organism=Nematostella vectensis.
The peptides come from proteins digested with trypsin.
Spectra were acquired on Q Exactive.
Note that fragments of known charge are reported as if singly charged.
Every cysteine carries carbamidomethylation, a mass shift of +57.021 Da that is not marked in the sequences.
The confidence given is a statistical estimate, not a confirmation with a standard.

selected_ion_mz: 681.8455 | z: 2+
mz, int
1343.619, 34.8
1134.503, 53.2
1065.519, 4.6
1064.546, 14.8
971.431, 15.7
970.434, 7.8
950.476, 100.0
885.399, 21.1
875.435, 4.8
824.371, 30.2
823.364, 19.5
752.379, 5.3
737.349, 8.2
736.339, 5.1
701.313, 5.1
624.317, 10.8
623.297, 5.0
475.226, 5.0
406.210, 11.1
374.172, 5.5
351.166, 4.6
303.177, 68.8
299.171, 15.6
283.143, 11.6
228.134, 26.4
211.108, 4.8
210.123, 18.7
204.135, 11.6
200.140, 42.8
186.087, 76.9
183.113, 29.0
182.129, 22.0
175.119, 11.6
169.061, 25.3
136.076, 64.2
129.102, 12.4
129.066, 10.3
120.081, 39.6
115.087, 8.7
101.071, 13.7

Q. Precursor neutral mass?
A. The calculation (m/z − 1.00728) × 2 returns 1361.676 Da.

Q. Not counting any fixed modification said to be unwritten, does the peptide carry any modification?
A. No modifications to list.

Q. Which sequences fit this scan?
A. GQLNPTQAFMAGK
Probability correct: 99%

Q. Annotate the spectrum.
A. imm. Q at 101.071; imm. F at 120.081; y1-H2O+ at 129.102; b2-NH3+ at 169.061; b2+ at 186.087; y2+ at 204.135; b3+ at 299.171; y4+ at 406.210; y6+ at 624.317; y7+ at 752.379; y9+ at 950.476

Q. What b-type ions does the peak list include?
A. b2 and b3.